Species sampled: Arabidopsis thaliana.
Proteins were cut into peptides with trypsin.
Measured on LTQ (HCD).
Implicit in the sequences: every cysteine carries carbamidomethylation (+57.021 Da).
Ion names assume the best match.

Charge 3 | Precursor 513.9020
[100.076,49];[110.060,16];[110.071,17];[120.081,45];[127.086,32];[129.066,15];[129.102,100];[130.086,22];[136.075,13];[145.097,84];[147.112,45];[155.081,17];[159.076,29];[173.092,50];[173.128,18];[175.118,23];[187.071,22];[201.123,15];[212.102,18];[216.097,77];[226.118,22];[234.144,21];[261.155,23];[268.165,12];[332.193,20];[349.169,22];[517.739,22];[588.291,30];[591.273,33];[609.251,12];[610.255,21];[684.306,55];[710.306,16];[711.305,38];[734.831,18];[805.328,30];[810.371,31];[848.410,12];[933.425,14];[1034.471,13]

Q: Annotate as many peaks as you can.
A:
y(1)+ 147.112
y(2)+ 261.155
y(3)+ 332.193
y(7)+ 805.328
y(8)+ 933.425
y(9)+ 1034.471
y(9)++ 517.739
y(10)++ 591.273
y(12)++ 684.306
y(13)++ 734.831
b(2)+ 173.092
y(1)-H2O+ 129.102
y(1)-NH3+ 130.086
b(2)-H2O+ 155.081
b(3)-H2O+ 212.102
a(2)+ 145.097
internal TG 159.076
internal GE 187.071
F immonium 120.081

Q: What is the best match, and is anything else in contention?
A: {"ATGEFTKDENDANK": "99%"}